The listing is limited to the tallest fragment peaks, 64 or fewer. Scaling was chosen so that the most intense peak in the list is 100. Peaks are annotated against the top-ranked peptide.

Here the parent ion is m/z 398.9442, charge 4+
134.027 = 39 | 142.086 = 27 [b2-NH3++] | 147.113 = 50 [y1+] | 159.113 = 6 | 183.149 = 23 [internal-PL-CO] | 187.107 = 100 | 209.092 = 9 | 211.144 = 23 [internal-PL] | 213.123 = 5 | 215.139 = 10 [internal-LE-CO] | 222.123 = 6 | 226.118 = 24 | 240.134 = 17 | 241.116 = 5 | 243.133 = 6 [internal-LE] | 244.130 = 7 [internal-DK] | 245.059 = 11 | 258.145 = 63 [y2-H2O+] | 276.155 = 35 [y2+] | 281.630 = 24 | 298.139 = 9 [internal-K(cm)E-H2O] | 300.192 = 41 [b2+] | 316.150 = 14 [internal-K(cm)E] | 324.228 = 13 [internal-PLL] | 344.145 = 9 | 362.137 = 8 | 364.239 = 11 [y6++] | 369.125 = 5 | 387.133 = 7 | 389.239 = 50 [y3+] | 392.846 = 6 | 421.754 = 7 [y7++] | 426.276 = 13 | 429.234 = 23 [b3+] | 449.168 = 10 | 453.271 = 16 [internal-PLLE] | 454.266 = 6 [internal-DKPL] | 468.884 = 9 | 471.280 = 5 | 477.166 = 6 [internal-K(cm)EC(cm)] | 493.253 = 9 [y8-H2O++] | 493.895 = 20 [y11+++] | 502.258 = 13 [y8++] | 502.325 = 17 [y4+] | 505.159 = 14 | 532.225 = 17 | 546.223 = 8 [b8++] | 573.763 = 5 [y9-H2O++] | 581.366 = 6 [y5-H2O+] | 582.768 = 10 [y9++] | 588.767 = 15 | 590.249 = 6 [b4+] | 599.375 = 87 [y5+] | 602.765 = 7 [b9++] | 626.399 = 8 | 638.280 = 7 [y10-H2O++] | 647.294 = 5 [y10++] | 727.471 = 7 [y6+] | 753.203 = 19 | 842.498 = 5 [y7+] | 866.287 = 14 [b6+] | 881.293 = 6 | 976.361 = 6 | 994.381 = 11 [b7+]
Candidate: LK(cm)EC(cm)C(cm)DKPLLEK
Assignment confidence: moderate

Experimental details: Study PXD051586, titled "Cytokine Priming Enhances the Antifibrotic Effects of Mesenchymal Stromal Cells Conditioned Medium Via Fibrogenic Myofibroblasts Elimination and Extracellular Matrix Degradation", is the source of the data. Species: Homo sapiens. Experimental condition: strain: adipose-derived mesenchymal stromal cells; material: conditioned medium; treatment: none (resting); extract: proteins retained on 3 kDa filter. The proteins were cleaved with trypsin. Instrument used: Orbitrap Fusion.